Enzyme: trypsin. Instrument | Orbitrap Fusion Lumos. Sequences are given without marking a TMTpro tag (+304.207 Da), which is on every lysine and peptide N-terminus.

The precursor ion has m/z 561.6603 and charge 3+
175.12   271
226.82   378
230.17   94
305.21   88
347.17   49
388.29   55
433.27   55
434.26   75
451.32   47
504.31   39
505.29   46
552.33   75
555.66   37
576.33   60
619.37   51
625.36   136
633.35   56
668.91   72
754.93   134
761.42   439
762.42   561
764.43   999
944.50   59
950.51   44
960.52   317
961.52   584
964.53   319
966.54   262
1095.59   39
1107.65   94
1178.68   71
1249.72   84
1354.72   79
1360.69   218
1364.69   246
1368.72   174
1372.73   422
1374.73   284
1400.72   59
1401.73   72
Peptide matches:
* EAAGSALKGDR | 99%
Intensity explained: 18%; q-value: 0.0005; Precursor neutral mass: 1681.959 Da; Order not fixed by the main ion series: S5-K8, G9-D10
Peak labels: y1+ = 175.12 | tag ion = 305.21 | y3+ = 347.17 | b1+ = 434.26 | b2+ = 505.29 | precursor-H2O+++ = 555.66 | b3+ = 576.33 | y10++ = 625.36 | b4+ = 633.35 | b8++ = 668.91 | b10++ = 754.93 | y8+ = 1107.65 | y9+ = 1178.68 | y10+ = 1249.72